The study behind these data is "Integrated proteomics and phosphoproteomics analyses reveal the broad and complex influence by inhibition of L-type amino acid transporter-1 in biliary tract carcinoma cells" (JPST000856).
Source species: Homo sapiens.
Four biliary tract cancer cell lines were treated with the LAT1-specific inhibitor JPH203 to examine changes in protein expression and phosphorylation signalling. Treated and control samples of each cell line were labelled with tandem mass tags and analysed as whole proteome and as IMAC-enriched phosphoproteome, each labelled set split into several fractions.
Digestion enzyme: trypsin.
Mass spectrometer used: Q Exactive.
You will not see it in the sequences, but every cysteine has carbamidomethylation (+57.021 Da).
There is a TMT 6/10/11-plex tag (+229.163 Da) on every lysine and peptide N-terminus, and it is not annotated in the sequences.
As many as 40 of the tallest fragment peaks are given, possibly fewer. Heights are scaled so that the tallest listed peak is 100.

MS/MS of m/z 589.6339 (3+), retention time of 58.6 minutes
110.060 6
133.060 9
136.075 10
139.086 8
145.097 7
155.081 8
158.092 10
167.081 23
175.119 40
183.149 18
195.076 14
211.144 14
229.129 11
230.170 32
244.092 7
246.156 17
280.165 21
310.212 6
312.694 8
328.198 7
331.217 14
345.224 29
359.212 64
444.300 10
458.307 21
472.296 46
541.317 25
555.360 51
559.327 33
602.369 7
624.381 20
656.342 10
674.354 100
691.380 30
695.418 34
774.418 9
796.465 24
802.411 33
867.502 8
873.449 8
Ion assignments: y1-NH3 = 158.092, y1 = 175.119, internal PI-CO = 183.149, internal PI = 211.144, y2-NH3 = 229.129, intact tag = 230.170, internal DQ = 244.092, y2 = 246.156, internal PIV = 310.212, y6-H3PO4 2+ = 312.694, y3-NH3 = 328.198, a1 = 331.217, y3 = 345.224, b1 = 359.212, a2 = 444.300, y4 = 458.307, b2 = 472.296, b3-H2O = 541.317, y5 = 555.360, b3 = 559.327, y6-H3PO4 = 624.381, b4-H2O = 656.342, b4 = 674.354, y7-H3PO4 = 695.418, a5 = 774.418, y8-H3PO4 = 796.465, b5 = 802.411, y9-H3PO4 = 867.502, b6 = 873.449
Candidates: {"ELSDQATAS[Phospho]PIVAR": "confident"}
Modifications: phosphorylation on S9; Chemical formula: C69[13C]4H125N19[15N]O28P; Mass error: -0.9 ppm; Taxon: Homo sapiens; Neutral mass: 1765.880 Da; Order not shown by the fragments: T7-S9